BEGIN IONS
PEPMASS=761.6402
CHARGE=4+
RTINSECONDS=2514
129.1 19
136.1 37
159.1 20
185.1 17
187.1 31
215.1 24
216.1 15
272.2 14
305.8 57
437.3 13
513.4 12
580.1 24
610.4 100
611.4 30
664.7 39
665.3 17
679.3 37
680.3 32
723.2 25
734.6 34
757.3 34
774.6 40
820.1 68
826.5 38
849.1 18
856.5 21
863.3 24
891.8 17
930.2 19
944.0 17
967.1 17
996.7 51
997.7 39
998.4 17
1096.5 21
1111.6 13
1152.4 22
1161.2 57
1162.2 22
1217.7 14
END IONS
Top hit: DVIEEHGPSEKAINGPTSASGDEIPKLPR - 0.90
Mods: none
Molecular formula: C130H211N37O47
Precursor error: +1.9 ppm
Bonds covered: 9 of 28
Protein match: RNA-binding protein FXR1 (Fxr1, Q61584)
Position in protein: 624-652
Species: Mus musculus
Peak assignments: a(2) = 187.1, b(2) = 215.1, y(2) = 272.2, y(5)^2 = 305.8, y(4) = 513.4, y(5) = 610.4, b(6) or y(6) = 723.2, y(14)^2 = 734.6, precursor-18^4 = 757.3, y(23)^3 or b(23)^3 = 774.6, y(16)^2 = 820.1, y(25)^3 = 863.3, y(27)^3 = 944.0, b(19)^2 or y(19)-18^2 = 967.1, b(22)^2 = 1096.5, y(10) = 1111.6, y(23)^2 or b(23)^2 = 1161.2, b(24)^2 = 1217.7

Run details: Origin (species): Mus musculus. The study identifies proteins that form complexes with SRGAP2 in developing synapses. For digestion, trypsin was used. The measurements used Orbitrap Fusion as the mass spectrometer and HCD for fragmentation. Fragment masses are of low resolution, good to about 0.5 m/z.